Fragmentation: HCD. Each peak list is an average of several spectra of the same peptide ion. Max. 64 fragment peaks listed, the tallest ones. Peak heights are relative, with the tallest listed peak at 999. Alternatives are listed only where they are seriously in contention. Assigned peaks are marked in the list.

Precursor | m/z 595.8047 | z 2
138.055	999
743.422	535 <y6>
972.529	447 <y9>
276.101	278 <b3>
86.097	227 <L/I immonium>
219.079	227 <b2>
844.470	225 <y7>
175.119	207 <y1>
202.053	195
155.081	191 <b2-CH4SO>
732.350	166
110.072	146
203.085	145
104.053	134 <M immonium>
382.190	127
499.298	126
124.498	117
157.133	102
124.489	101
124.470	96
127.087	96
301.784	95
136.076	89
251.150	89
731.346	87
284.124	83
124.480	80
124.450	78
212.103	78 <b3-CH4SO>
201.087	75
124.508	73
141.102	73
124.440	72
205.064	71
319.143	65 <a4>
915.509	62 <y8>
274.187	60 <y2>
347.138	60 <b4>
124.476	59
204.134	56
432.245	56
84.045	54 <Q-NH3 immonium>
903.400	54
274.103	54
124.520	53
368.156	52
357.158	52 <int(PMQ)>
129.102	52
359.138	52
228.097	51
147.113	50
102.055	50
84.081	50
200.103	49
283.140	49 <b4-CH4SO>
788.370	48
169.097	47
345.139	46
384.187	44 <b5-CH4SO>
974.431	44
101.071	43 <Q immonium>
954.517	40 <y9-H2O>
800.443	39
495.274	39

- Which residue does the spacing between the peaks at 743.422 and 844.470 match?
  The spacing of 101.048 matches threonine (T), whose residue mass is 101.048.

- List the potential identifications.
  AM(+15.99)GATPMQIVR
Confidence: 0.99

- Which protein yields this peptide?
  D-methionine transport system permease protein MetI (metI, P31547), residues 125 to 135.

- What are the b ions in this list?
  b2, b3 and b4.